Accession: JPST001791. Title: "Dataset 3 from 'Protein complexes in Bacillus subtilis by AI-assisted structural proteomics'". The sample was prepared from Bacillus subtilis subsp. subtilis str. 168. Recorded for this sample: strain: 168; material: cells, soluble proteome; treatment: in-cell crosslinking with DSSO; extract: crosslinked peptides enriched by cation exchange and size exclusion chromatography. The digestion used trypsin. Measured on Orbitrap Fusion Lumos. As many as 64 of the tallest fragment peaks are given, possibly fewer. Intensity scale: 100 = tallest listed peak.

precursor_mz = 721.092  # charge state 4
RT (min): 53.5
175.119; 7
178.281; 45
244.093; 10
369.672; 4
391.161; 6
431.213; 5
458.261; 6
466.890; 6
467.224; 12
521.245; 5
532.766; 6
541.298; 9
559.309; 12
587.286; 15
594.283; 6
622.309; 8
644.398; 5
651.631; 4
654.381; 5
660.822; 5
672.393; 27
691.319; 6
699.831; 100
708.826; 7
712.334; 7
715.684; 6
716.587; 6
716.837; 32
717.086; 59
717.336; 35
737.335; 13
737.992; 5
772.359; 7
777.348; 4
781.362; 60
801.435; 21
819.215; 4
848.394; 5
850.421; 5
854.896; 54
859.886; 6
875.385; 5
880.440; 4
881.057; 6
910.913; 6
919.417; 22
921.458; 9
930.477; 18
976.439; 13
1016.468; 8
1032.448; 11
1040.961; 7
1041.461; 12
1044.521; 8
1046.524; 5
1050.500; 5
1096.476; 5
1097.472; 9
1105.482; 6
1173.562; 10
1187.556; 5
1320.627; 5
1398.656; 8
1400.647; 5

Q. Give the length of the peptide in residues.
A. Peptide length = 23 residues.

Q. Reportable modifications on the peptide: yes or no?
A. Negative.

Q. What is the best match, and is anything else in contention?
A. KITDTIEENEFYPNHEAIDFYHR
ID confidence: 99%

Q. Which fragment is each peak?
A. 175.119 is y1, 622.309 is y4, 737.335 is y5, 850.421 is y6, 921.458 is y7, 1050.500 is y8, 1187.556 is y9, 594.283 is y9++, 1398.656 is y11, 699.831 is y11++, 466.890 is y11+++, 781.362 is y12++, 521.245 is y12+++, 854.896 is y13++, 919.417 is y14++, 976.439 is y15++, 1040.961 is y16++, 1105.482 is y17++, 458.261 is b4, 559.309 is b5, 672.393 is b6, 801.435 is b7, 930.477 is b8, 1044.521 is b9, 1173.562 is b10, 587.286 is b10++, 1320.627 is b11, 660.822 is b11++, 1016.468 is b17++, 691.319 is y11-NH3++, 772.359 is y12-H2O++, 910.913 is y14-NH3++, 1032.448 is y16-NH3++, 1096.476 is y17-H2O++, 541.298 is b5-H2O, 654.381 is b6-H2O, 644.398 is a6, 716.587 is p-H2O++++, 716.837 is p-NH3++++, 244.093 is internal EN, 391.161 is internal NEF, 431.213 is internal ITDT, 717.086 is p-NH3++++ isotope, 717.336 is p-NH3++++ 2nd isotope, 1041.461 is y16++ isotope

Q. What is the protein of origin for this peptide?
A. Aryl-phospho-beta-D-glucosidase BglA (bglA, P42973), residues 46 to 68.

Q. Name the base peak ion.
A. m/z 699.831 is labelled y11++, which refers to the last 11 residues (PNHEAIDFYHR), charge 2+.